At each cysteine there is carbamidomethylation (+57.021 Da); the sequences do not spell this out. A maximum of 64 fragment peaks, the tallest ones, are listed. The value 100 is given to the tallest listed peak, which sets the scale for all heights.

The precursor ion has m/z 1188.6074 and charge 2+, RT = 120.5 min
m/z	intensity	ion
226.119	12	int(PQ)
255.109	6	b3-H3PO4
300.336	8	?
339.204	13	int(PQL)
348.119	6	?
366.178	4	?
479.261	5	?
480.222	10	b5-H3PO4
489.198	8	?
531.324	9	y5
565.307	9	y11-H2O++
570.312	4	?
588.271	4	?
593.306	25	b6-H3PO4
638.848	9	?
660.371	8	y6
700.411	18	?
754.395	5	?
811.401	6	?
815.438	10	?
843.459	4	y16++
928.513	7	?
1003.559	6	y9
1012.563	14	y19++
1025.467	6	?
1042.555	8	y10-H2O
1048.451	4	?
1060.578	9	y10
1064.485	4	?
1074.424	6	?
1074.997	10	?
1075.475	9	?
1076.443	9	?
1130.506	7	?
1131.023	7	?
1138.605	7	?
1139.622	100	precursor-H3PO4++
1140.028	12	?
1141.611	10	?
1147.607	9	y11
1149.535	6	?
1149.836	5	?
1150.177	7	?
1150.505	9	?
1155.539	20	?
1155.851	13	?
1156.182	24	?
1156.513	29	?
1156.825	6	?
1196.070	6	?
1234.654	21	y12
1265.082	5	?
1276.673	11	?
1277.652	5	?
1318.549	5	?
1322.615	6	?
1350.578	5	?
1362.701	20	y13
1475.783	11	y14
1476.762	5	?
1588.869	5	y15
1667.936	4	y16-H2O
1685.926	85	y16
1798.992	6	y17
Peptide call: NS[Phospho]APQLPLLQSSGPFVEGSIVR, probability 0.99
Modified residues: phosphorylation on S2; Precursor mass error: +4.9 ppm; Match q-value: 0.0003; Organism: Homo sapiens; Measured neutral mass: 2375.200 Da; Residues whose order the peaks leave open: N1-A3, P4-Q5, P14-V16, G18-R22

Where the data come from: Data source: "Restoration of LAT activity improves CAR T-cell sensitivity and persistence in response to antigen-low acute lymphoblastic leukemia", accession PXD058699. The material is from Homo sapiens. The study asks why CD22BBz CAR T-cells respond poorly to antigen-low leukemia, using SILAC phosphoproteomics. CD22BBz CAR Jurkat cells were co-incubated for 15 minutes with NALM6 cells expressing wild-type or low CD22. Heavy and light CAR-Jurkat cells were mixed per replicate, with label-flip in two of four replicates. Conditions of this sample: strain: Jurkat (CD22BBz CAR clone) co-incubated with NALM6; material: cells; time: 15 min co-incubation; extract: phosphopeptides (TiO2 and Fe-NTA enrichment); fraction: high pH fraction 11. Digestion: trypsin. Instrument = Q Exactive HF-X; fragmentation = HCD.